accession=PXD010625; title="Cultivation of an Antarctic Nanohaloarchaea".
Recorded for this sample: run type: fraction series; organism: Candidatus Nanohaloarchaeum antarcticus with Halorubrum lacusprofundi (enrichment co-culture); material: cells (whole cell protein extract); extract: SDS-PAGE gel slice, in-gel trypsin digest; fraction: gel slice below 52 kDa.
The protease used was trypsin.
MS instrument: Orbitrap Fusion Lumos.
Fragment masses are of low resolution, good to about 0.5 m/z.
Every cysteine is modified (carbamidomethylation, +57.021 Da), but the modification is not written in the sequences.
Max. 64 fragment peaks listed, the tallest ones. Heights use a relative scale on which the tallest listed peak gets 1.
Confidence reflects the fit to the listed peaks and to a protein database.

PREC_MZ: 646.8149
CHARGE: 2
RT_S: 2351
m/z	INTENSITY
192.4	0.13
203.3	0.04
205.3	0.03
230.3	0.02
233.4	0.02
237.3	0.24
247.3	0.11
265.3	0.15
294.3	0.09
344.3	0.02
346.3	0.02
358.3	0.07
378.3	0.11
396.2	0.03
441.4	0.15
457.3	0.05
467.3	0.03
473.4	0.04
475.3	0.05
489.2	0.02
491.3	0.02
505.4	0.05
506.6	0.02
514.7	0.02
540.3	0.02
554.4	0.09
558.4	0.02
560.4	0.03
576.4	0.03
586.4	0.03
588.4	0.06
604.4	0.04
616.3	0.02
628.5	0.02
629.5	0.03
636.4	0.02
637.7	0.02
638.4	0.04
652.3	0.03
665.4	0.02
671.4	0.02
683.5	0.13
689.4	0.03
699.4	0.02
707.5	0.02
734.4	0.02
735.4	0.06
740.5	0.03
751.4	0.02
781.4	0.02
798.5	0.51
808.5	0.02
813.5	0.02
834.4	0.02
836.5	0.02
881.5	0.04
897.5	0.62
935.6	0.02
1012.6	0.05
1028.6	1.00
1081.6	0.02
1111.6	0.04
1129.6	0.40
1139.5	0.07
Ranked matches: {"YTMVDELFFK": "99%"}
Monoisotopic mass: 1291.6159 Da
Explained intensity: 71%
Bond coverage: 8 of 9
Neutral mass: 1291.615 Da
Ions assigned: 294.3 -> y2, 441.4 -> y3, 554.4 -> y4, 683.5 -> y5, 798.5 -> y6, 897.5 -> y7, 1028.6 -> y8, 1129.6 -> y9, 265.3 -> b2, 396.2 -> b3, 665.4 -> y5-H2O, 1111.6 -> y9-H2O, 247.3 -> b2-H2O, 378.3 -> b3-H2O, 834.4 -> b7-H2O, 237.3 -> a2, 467.3 -> a4